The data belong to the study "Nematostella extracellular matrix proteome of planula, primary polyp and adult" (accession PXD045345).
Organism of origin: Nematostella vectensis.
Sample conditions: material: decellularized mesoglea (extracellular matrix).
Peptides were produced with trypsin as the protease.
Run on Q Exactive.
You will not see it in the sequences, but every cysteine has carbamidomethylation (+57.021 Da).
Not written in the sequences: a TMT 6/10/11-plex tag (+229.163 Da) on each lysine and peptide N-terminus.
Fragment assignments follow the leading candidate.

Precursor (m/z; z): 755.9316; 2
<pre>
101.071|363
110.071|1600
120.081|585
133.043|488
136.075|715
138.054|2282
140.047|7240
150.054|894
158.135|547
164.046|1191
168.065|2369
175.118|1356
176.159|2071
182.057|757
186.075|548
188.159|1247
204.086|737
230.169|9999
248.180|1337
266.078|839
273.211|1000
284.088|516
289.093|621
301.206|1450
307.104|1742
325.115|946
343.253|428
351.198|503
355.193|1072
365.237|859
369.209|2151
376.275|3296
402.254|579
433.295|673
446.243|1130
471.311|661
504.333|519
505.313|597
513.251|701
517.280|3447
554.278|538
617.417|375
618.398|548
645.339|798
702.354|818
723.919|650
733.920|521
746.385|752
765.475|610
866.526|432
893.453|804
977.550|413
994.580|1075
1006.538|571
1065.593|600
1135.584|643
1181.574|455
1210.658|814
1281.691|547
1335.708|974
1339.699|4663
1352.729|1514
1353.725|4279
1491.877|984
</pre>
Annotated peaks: 101.07 (Q immonium); 120.08 (F immonium); 230.17 (intact tag); 273.21 (a1); 301.21 (b1); 376.28 (y1); 402.25 (b2); 505.31 (y2); 517.28 (b3); 618.40 (y3); 645.34 (b4); 746.39 (b5); 765.48 (y4); 893.45 (b6); 977.55 (y6-NH3); 994.58 (y6); 1006.54 (b7); 1135.58 (b8); 1210.66 (y8)
Best candidate: ATDQTFLQ[+0.9840]K (confidence 99%)
PTMs: deamidation on Q8
Mass error: +2.8 ppm
Intensity explained: 34%
Bonds covered: 8 of 8
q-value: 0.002
Protein: Myosin motor domain-containing protein (NEMVEDRAFT_v1g4553, A7RUF9)
Protein positions: 18-26
Species: Nematostella vectensis
Order not shown by the fragments: none